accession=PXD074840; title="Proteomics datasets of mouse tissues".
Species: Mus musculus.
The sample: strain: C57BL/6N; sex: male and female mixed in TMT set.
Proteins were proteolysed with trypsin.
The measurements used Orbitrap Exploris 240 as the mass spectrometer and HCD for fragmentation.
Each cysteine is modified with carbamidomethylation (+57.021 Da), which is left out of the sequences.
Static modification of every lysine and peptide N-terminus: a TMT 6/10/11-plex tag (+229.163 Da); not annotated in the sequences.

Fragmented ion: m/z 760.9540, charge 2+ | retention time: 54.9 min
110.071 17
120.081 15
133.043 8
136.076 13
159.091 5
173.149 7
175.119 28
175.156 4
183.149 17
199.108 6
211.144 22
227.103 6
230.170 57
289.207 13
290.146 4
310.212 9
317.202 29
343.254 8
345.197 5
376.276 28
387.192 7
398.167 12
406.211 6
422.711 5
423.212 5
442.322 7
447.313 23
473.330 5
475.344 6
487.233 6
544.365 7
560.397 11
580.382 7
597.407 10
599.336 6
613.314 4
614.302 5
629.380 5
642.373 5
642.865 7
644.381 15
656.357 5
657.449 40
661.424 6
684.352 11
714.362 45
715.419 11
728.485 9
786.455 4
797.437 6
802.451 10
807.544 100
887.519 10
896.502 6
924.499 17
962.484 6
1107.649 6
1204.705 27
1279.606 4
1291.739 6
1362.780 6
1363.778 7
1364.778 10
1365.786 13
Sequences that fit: {"SPGQDPIPIVLR": 0.99}
Chemical formula: C66[13C]4H118N17[15N]O19; Theoretical neutral mass: 1519.8925 Da; Bond coverage: 6 of 11; Protein's organism: Mus musculus; Measured neutral mass: 1519.893 Da; Order not shown by the fragments: G3-Q4, P6-I7, P8-L11
Assignments:
175.119 y1
230.170 intact tag
289.207 a1
310.212 internal-PIV
317.202 b1
398.167 internal-PGQD
580.382 y5-NH3
597.407 y5
599.336 b4
714.362 b5
807.544 y7
896.502 a7
924.499 b7
1107.649 y10
1204.705 y11